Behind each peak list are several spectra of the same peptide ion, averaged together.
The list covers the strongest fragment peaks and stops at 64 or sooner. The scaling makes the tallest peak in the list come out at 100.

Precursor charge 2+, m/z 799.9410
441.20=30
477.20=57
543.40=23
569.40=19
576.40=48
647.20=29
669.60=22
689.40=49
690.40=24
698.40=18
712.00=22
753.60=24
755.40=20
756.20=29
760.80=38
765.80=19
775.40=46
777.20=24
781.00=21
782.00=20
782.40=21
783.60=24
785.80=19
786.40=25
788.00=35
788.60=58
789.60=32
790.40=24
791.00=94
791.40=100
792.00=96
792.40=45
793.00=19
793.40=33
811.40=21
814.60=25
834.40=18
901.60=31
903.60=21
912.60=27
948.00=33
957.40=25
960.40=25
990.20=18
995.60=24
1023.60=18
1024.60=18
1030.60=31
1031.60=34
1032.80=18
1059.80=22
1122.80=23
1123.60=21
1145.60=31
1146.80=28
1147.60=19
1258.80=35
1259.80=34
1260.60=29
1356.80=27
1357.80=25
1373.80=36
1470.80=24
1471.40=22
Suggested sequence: KPDIDEIVLVGGSTR
Reliability: almost certain
Alternative assignments: none in contention
PTMs: none | Formula: C69H119N19O24 | Theoretical neutral mass: 1597.8675 Da | Intensity explained: 38% | Bond coverage: 10 of 14 | Order not shown by the fragments: G11-R15
Interpreted peaks: y5 at 477.20 | y6 at 576.40 | y7 at 689.40 | y8 at 788.60 | y9 at 901.60 | y10 at 1030.60 | y11 at 1145.60 | y12 at 1258.80 | y13 at 1373.80 | y14 at 1470.80 | b5 at 569.40 | b6 at 698.40 | b7 at 811.40 | b9 at 1023.60 | b10 at 1122.80 | y13-NH3 at 1356.80 | p-H2O^2+ at 791.40 | y7 iso1 at 690.40 | y8 iso1 at 789.60 | y12 iso1 at 1259.80 | y13-NH3 iso1 at 1357.80

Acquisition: The biological source of the sample is Danio rerio. The technique used to fragment the peptides was CID. MS2 resolution: low (0.5 m/z tolerance).